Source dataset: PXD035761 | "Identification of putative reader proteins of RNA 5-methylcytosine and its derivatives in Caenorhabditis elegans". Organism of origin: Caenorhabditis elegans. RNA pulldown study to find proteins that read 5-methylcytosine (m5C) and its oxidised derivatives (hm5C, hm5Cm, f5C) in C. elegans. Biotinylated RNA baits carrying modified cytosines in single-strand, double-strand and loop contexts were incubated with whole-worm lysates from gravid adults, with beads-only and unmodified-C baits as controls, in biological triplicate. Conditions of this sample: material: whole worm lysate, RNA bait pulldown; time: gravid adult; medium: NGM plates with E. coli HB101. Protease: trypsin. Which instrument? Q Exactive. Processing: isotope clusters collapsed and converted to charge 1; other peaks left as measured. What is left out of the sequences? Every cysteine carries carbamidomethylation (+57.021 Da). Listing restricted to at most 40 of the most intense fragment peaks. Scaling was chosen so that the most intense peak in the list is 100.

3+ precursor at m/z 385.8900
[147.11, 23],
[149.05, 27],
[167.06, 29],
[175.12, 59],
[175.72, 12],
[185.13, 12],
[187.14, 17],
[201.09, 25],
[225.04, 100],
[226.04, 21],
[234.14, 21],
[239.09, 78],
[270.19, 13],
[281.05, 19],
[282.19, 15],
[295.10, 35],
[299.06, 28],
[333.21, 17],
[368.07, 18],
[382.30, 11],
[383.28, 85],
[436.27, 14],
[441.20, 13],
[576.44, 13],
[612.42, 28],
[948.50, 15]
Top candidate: IRLPPMDVSK (confidence 0.98)
Mods: none
Formula: C51H90N14O14S
Monoisotopic mass: 1154.6482 Da
Precursor mass error: +0.0 ppm
Explained intensity: 21%
Measured neutral mass: 1154.648 Da
Order taken from the database: I1-R2, P4-D7
Fragment ions: 383.28 [b3], 147.11 [y1], 234.14 [y2], 333.21 [y3], 270.19 [b2]